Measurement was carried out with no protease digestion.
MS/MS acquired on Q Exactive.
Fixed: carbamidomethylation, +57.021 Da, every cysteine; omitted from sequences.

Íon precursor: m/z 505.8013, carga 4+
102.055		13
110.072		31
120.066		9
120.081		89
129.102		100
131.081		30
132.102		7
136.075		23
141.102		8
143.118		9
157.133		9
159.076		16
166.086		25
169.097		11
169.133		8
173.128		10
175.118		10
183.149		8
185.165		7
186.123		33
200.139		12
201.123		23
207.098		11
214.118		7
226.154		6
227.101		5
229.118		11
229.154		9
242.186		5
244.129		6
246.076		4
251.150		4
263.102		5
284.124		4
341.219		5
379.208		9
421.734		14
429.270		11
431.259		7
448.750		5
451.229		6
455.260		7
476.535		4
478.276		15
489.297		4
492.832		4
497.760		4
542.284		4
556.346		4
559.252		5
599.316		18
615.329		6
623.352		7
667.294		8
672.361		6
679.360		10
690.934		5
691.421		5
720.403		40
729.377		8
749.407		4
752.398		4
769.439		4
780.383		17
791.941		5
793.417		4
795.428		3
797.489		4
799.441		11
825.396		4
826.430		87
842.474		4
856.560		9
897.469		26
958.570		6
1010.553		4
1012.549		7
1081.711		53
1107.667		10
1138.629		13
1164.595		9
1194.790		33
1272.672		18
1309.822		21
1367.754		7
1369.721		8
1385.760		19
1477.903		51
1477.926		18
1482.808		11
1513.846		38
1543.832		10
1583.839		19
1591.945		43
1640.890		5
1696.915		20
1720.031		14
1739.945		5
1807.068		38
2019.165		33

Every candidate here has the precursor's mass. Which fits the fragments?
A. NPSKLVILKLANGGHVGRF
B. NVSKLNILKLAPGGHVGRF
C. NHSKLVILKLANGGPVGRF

NVSKLNILKLAPGGHVGRF, option B. Matched b and y ions stand at 8 for A, 13 for B and 3 for C.

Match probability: 0.99
Fragment matches: 166.086 y1 +F, 379.208 y3 +GR, 478.276 y4 +V, 615.329 y5 +H, 672.361 y6 +G, 729.377 y7 +G, 826.430 y8 +P, 897.469 y9 +A, 1010.553 y10 +L, 1591.945 y15, 1720.031 y16 +K, 1807.068 y17 +S, 214.118 b2 +NV, 284.124 b3-NH3, 186.123 a2, 341.219 internal LNI, 110.072 immonium H, 120.081 immonium F